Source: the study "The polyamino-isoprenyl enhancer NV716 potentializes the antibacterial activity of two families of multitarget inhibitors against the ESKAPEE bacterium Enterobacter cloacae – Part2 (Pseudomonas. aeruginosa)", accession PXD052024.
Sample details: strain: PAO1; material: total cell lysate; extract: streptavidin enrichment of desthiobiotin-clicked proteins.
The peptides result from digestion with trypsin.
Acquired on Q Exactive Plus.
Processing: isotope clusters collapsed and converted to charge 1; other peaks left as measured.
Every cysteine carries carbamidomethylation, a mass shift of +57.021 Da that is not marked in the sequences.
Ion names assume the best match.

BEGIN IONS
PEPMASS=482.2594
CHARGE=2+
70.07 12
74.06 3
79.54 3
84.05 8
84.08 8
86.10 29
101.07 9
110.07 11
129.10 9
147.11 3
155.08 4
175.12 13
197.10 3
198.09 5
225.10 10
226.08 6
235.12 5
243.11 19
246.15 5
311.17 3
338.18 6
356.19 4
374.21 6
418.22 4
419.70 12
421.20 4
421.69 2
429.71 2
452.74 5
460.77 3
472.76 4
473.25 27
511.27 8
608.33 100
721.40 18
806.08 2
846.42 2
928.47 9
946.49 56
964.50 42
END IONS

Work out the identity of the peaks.
175.12 y1 +R
246.15 y2 +A
374.21 y3 +Q
511.27 y4 +H
608.33 y5 +P
418.22 y7^2 +NL
243.11 b2 +QN
356.19 b3 +L
225.10 b2-18
226.08 b2-17
338.18 b3-18
101.07 a1
473.25 precursor-18^2
235.12 internal PH
70.07 imm(P)
84.05 imm(Q-17)
86.10 imm(L/I)
110.07 imm(H)

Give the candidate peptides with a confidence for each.
* QNLPHQAR: 99%

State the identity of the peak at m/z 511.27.
The peak at m/z 511.27 is y4: the last 4 residues (HQAR), charge 1+.

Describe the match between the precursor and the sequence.
The mass error is -0.4 ppm, as the calculated m/z is 482.2596.

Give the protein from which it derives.
Transketolase (tktA, A0A0F6U9A8), residues 521 to 528; number of other genes with the same peptide: 1.

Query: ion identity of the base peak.
It is y5 at m/z 608.33: the last 5 residues (PHQAR), charge 1+.